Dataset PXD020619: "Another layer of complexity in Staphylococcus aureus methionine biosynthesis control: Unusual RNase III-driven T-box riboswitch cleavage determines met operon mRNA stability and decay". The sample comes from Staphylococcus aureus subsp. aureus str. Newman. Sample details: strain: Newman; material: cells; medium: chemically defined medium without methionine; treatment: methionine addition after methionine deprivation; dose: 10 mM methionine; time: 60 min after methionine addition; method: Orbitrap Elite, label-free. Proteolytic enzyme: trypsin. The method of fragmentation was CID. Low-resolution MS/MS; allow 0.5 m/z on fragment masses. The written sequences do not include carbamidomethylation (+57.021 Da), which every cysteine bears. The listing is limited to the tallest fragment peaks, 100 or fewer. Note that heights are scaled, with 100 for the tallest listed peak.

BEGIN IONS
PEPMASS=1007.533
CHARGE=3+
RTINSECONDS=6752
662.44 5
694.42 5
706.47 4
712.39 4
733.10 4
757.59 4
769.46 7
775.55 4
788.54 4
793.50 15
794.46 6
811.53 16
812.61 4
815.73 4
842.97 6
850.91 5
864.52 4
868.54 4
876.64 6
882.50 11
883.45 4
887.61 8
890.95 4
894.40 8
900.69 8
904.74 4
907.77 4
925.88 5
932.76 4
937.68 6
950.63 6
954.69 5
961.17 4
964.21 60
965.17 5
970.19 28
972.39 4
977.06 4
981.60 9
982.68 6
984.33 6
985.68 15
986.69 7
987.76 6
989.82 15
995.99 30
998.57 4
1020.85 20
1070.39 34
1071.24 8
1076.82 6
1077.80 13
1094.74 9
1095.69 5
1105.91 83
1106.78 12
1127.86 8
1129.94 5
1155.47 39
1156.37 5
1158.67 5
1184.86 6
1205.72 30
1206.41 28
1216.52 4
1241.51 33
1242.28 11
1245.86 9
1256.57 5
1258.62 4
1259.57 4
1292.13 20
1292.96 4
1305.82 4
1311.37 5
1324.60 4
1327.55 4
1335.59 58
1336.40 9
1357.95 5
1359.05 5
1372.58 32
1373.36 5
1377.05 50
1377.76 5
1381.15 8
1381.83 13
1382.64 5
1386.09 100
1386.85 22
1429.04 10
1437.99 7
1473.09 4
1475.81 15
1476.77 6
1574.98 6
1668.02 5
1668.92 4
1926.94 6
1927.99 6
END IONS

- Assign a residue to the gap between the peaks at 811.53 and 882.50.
  The step is 70.97; alanine (A) has residue mass 71.04 and matches it.

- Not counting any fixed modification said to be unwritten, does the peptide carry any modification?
  Nope.

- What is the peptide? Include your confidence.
  IHTSTATVAVLPEVEDVEIEIRNEDLK (confidence 0.99)

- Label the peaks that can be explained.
  1386.09 y25^2, 1105.91 y19^2, 964.21 y16^2, 1335.59 y24^2, 1155.47 y20^2, 1070.39 y18^2, 1241.51 y22^2, 1372.58 b25-H2O^2 or b25-NH3^2, 1205.72 y21^2, 970.19 y26^3, 1292.13 y23^2, 1020.85 y17^2, 811.53 b8, 793.50 b8-H2O, 882.50 b9, 981.60 b10, 1094.74 b11, 887.61 y7, 1381.15 b25^2, 1437.99 b26^2, 982.68 b10+i, 1927.99 y16+i, 1926.94 y16, 794.46 b8-H2O+i, 850.91 y14^2, 694.42 b7-H2O, 1095.69 b11+i, 712.39 b7, 998.57 y8-H2O, 812.61 b8+i, 864.52 b9-H2O, 1258.62 y10, 883.45 b9+i

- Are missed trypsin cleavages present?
  The peptide has 1, after R22.

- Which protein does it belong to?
  Peptide chain release factor 1 (prfA, A6QIW2), residues 195 to 221.